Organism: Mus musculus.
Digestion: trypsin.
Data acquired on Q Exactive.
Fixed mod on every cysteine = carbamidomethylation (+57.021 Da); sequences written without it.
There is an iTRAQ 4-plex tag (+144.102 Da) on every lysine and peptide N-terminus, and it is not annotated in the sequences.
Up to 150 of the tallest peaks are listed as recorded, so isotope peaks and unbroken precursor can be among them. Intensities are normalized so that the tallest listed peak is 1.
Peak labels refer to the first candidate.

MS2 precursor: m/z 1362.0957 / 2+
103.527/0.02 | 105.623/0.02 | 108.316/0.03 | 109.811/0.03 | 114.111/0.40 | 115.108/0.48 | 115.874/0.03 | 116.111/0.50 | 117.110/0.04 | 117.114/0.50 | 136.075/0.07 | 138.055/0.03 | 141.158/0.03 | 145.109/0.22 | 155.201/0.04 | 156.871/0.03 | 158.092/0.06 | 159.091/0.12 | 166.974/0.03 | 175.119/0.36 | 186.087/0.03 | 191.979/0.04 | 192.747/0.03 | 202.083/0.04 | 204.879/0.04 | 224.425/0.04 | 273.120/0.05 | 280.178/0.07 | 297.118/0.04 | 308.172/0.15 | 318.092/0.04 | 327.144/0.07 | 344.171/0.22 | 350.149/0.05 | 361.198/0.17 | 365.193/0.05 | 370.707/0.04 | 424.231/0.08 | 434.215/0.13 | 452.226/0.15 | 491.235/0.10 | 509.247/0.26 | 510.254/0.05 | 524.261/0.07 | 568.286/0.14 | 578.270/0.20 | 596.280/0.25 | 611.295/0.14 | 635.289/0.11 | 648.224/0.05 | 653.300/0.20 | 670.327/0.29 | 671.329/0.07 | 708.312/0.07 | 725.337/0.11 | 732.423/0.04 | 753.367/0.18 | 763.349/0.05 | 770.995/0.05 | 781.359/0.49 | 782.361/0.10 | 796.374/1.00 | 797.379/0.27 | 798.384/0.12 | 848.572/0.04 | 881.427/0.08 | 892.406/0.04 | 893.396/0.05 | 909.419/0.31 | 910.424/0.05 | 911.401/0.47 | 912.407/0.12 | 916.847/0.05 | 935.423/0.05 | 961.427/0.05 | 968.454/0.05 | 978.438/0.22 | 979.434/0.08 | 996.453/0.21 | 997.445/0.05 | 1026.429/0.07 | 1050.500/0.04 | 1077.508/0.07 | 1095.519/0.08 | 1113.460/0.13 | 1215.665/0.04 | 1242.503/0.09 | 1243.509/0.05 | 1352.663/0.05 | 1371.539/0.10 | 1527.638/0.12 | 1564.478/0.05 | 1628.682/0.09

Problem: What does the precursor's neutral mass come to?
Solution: The neutral mass is 2722.177 Da, from (m/z − 1.00728) × 2.

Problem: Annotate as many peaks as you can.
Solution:
* 175.119 = y1 +R
* 361.198 = y2 +W
* 524.261 = y3 +Y
* 611.295 = y4 +S
* 725.337 = y5 +N
* 796.374 = y6 +A
* 911.401 = y7 +D
* 1026.429 = y8 +D
* 1113.460 = y9 +S
* 1242.503 = y10 +E
* 1371.539 = y11 +E
* 1527.638 = y13 +GV
* 1628.682 = y14 +T
* 308.172 = b1 +Y
* 365.193 = b2 +G
* 452.226 = b3 +S
* 509.247 = b4 +G
* 596.280 = b5 +S
* 653.300 = b6 +G
* 781.359 = b7 +Q
* 909.419 = b8 +Q
* 996.453 = b9 +S
* 1095.519 = b10 +V
* 1352.663 = b13 +TGV
* 158.092 = y1-NH3
* 344.171 = y2-NH3
* 708.312 = y5-NH3
* 893.396 = y7-H2O
* 434.215 = b3-H2O
* 491.235 = b4-H2O
* 578.270 = b5-H2O
* 635.289 = b6-H2O
* 763.349 = b7-H2O
* 978.438 = b9-H2O
* 1077.508 = b10-H2O
* 280.178 = a1
* 424.231 = a3
* 568.286 = a5
* 753.367 = a7
* 881.427 = a8
* 968.454 = a9
* 186.087 = internal-GQ
* 202.083 = internal-NS
* 273.120 = internal-SGQ
* 318.092 = internal-SDD
* 350.149 = internal-YW
* 136.075 = immonium Y
* 159.091 = immonium W
* 145.109 = tag ion
* 114.111 = tag reporter
* 115.108 = tag reporter
* 116.111 = tag reporter
* 117.110 = tag reporter
* 117.114 = tag reporter
* 510.254 = b4 13C
* 782.361 = b7 13C
* 797.379 = y6 13C
* 798.384 = y6 13C2
* 910.424 = b8 13C
* 912.407 = y7 13C
* 979.434 = b9-H2O 13C
* 1243.509 = y10 13C

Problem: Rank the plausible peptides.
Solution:
#1 YGSGSGQQSVTGVEESDDANSYWR	high, 99%